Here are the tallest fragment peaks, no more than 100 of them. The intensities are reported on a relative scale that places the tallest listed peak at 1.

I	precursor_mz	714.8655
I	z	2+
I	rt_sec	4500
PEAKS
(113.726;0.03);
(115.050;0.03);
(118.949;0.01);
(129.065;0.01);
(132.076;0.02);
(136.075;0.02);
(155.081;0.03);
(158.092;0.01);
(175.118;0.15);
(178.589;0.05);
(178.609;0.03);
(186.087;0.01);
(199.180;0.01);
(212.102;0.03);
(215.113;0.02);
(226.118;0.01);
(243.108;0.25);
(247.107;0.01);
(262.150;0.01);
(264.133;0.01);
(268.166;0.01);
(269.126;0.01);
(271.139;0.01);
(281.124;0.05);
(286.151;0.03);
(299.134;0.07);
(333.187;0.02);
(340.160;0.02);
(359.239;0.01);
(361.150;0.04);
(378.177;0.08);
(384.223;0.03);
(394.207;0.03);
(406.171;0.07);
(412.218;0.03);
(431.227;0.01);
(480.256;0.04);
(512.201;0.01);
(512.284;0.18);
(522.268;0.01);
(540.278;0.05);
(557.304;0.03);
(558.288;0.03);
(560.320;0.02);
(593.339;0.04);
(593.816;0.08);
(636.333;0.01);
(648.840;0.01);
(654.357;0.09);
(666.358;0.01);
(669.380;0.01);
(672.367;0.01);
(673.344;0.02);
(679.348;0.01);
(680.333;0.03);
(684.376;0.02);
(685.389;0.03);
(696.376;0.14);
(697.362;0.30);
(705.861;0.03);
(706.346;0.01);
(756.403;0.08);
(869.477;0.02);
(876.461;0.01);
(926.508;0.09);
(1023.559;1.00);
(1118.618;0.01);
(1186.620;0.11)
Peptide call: GGQYPGLYLFASR (prob. 99%)
PTMs: none
Elemental formula: C67H97N17O18
Calculated mass: 1427.7197 Da
Share of listed intensity explained: 62%
Backbone bonds with an ion: 10 of 12
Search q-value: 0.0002
Observed mass: 1427.716 Da
Peak identities: {"b2": 115.050, "Y immonium": 136.075, "internal PG": 155.081, "y1-NH3": 158.092, "y1": 175.118, "internal GQ": 186.087, "a3": 215.113, "b3": 243.108, "y2": 262.150, "internal PGL": 268.166, "y3": 333.187, "a4": 378.177, "b4": 406.171, "internal YPGL": 431.227, "y4": 480.256, "y9²⁺": 512.284, "y5": 593.339, "y10²⁺": 593.816, "y11-H2O²⁺": 648.840, "parent-H2O²⁺": 705.861, "parent-NH3²⁺": 706.346, "y6": 756.403, "y8": 926.508, "y9": 1023.559, "y10": 1186.620}

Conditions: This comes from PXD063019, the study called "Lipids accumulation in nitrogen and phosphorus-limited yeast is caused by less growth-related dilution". Organisms in this study: Yarrowia lipolytica and Rhodotorula toruloides. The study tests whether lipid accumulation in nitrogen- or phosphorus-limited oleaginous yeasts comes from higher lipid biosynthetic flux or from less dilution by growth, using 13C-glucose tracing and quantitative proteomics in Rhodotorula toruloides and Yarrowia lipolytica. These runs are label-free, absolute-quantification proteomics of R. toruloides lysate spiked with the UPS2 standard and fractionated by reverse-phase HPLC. Recorded for this sample: strain: IFO0880; material: cells; method: label-free data-dependent acquisition, Orbitrap Fusion Lumos. The protease used was trypsin. Which fragmentation method? HCD.